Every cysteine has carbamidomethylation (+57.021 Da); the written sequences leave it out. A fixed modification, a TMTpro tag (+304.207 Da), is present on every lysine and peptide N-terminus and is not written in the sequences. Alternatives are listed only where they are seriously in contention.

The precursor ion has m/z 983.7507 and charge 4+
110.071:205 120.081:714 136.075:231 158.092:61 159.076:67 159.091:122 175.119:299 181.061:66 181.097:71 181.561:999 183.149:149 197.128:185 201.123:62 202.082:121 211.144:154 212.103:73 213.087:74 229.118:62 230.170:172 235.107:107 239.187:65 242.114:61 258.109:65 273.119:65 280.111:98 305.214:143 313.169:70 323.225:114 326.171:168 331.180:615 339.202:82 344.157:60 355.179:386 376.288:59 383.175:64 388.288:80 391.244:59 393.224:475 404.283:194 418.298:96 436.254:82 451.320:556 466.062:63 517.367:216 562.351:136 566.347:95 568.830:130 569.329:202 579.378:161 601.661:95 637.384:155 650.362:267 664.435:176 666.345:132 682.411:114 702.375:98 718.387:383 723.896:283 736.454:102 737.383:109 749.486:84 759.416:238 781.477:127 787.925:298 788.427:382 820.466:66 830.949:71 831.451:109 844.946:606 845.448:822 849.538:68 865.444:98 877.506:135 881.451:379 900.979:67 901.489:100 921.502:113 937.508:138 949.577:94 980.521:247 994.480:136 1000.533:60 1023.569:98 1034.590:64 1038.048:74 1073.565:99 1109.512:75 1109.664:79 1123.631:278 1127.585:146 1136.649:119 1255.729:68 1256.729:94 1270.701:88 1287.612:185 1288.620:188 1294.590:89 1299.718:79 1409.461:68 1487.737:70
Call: RTQFWLYFAGNLASGGAAGATSLCFVYPLDFAR (0.99)
Mods: only the fixed ones; Elemental formula: C177[13C]7H268N44[15N]2O48S; Mass error: -2.6 ppm; Source protein: ADP/ATP translocase 2 (SLC25A5, P05141); Position in protein: 106-138; Taxon: Homo sapiens; Precursor neutral mass: 3930.974 Da; Order not fixed by the main ion series: R1-W5, A13-T21, S22-L23, P28-D30, F31-A32
Fragment annotation: 845.448 b11++ isotope | 120.081 imm(F) | 844.946 b11++ | 393.224 y3 | 718.387 y6 | 788.427 b10++ isotope | 881.451 y7 | 175.119 y1 | 787.925 b10++ | 723.896 b8++ | 650.362 b7++ | 980.521 y8 | 759.416 b9++ | 136.075 imm(Y) | 1288.620 y10 isotope | 1287.612 y10 | 326.171 PLD internal | 1127.585 y9 | 305.214 whole tag | 568.830 b6++ | 159.091 imm(W) | 202.082 SGG internal | 1136.649 b6 | 901.489 b12++ | 1023.569 b5 | 1299.718 b7 | 1487.737 y12 | 820.466 b4-NH3 | 273.119 ASGG internal | 158.092 y1-NH3
Probably co-isolated: VIFSGSLDFFSDSFFNSAVQK (3+, m/z 984.19): 451.320 y1 | 517.367 b2 | 579.378 y2 | 664.435 b3 | 749.486 y4 | 1123.631 b8 | 1270.701 b9

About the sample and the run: Material from Homo sapiens was analysed. The study develops a plate-based, low-input, 18-plex TMT reactive cysteine profiling platform and uses it to screen electrophile libraries and covalent drugs for cysteine engagement in native human cell proteomes. Compound-treated lysates are labelled with a desthiobiotin iodoacetamide probe, multiplexed with TMT, enriched on streptavidin and analysed by LC-MS/MS. Experimental condition: strain: HEK293T; material: cell lysate; extract: DBIA-labelled cysteine peptides, streptavidin enrichment. The peptides come from proteins digested with trypsin. Fragmentation: HCD; instrument: Orbitrap Eclipse.